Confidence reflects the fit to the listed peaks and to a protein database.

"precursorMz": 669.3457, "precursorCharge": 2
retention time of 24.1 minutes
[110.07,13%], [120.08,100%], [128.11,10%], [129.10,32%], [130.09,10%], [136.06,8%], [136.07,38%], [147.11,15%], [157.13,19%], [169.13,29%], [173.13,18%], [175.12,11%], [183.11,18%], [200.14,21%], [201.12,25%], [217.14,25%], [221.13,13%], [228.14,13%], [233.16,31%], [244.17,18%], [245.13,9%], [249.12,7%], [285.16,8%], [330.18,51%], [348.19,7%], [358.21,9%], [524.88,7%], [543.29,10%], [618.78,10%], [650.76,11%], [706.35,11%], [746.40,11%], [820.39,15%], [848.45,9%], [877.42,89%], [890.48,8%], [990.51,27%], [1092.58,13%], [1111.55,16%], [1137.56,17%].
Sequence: VTFIGNYNANPK, 99%
Modified residues: none
Chemical formula: C61H92N16O18
Bond coverage: 9 of 11
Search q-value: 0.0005
Neutral mass: 1336.677 Da
Residues the ladder does not order: V1-T2, N8-A9
Matched peaks: 120.08 is imm F | 129.10 is y1-H2O | 130.09 is y1-NH3 | 136.07 is imm Y | 147.11 is y1 | 173.13 is a2 | 183.11 is b2-H2O | 201.12 is b2 | 221.13 is internal TF-CO | 244.17 is y2 | 249.12 is internal TF | 285.16 is internal IGN | 330.18 is b3-H2O | 348.19 is b3 | 358.21 is y3 | 543.29 is y5 | 706.35 is y6 | 820.39 is y7 | 877.42 is y8 | 990.51 is y9 | 1137.56 is y10

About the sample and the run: The proteins underwent trypsin digestion. Recorded with HCD fragmentation (instrument: Orbitrap Exploris 480).